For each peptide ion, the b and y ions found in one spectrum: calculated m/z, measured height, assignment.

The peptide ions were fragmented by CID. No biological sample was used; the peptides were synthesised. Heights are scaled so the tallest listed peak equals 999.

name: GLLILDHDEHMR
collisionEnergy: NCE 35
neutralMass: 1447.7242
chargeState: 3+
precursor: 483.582
moz: [171.113, 222.113, 284.197, 286.634, 306.159, 344.148, 381.729, 397.281, 412.677, 439.243, 443.218, 470.191, 510.365, 526.733, 572.261, 583.275, 625.392, 637.814, 639.817, 687.288, 696.359, 824.347, 877.478]
h: [50, 10, 100, 30, 20, 10, 20, 50, 160, 90, 50, 130, 20, 460, 20, 370, 30, 370, 999, 20, 20, 20, 20]
label: ["b2+", "y3++", "b3+", "y4++", "y2+", "y5++", "b7++", "b4+", "y6++", "b8++", "y3+", "y7++", "b5+", "y8++", "y4+", "y9++", "b6+", "b11++", "y10++", "y5+", "y11++", "y6+", "b8+"]

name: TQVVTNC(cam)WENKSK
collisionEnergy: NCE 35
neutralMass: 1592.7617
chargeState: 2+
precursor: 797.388
moz: [230.114, 234.145, 329.182, 362.240, 396.206, 428.250, 476.283, 529.298, 533.243, 583.767, 605.325, 633.301, 643.341, 680.819, 682.835, 724.335, 746.864, 791.405, 951.435, 989.451, 1065.478, 1118.494, 1166.526, 1232.536, 1265.594, 1360.631, 1364.663, 1447.663]
h: [120, 60, 280, 30, 40, 100, 220, 60, 60, 80, 200, 290, 50, 30, 799, 80, 40, 30, 200, 40, 430, 70, 999, 30, 599, 80, 330, 70]
label: ["b2+", "y2+", "b3+", "y3+", "y6++", "b4+", "y4+", "b5+", "y8++", "y9++", "y5+", "y10++", "b6+", "b11++", "y11++", "b12++", "y12++", "y6+", "y7+", "b8+", "y8+", "b9+", "y9+", "b10+", "y10+", "b11+", "y11+", "b12+"]

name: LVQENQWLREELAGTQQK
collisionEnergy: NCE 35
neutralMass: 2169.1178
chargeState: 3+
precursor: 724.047
moz: [213.160, 275.171, 341.218, 373.214, 403.230, 470.261, 504.278, 561.299, 580.307, 584.304, 632.336, 636.849, 648.838, 712.362, 713.360, 729.889, 745.420, 769.902, 793.918, 805.420, 833.931, 850.939, 874.463, 884.455, 898.442, 915.461, 948.484, 979.490, 1003.505, 1011.526, 1012.513, 1029.024, 1167.627, 1425.712]
h: [20, 20, 40, 20, 40, 30, 110, 729, 200, 110, 500, 80, 140, 180, 539, 20, 220, 629, 60, 929, 180, 170, 40, 150, 50, 360, 60, 999, 100, 70, 190, 30, 20, 10]
label: ["b2+", "y2+", "b3+", "y7++", "y3+", "b4+", "y4+", "y5+", "y10++", "b5+", "y6+", "y11++", "b10++", "b6+", "b11++", "y12++", "y7+", "b12++", "y13++", "b13++", "b14++", "y14++", "y8+", "b15++", "b7+", "y15++", "b16++", "y16++", "y9+", "b8+", "b17++", "y17++", "b9+", "b11+"]

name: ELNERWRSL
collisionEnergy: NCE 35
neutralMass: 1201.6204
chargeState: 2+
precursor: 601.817
moz: [219.134, 243.134, 357.177, 359.211, 375.235, 414.704, 423.733, 480.754, 486.219, 492.754, 536.270, 537.296, 561.314, 642.321, 717.415, 828.400, 846.458]
h: [40, 20, 10, 310, 70, 10, 50, 160, 40, 330, 370, 999, 220, 70, 30, 20, 10]
label: ["y2+", "b2+", "b3+", "y5++", "y3+", "b6++", "y6++", "y7++", "b4+", "b7++", "b8++", "y8++", "y4+", "b5+", "y5+", "b6+", "y6+"]

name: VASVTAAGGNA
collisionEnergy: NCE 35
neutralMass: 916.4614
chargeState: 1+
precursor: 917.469
moz: [389.178, 460.215, 529.298, 561.263, 600.335, 657.357, 660.331, 714.378, 747.363, 818.400, 828.421]
h: [90, 180, 240, 300, 280, 200, 100, 220, 190, 110, 999]
label: ["y5+", "y6+", "b6+", "y7+", "b7+", "b8+", "y8+", "b9+", "y9+", "y10+", "b10+"]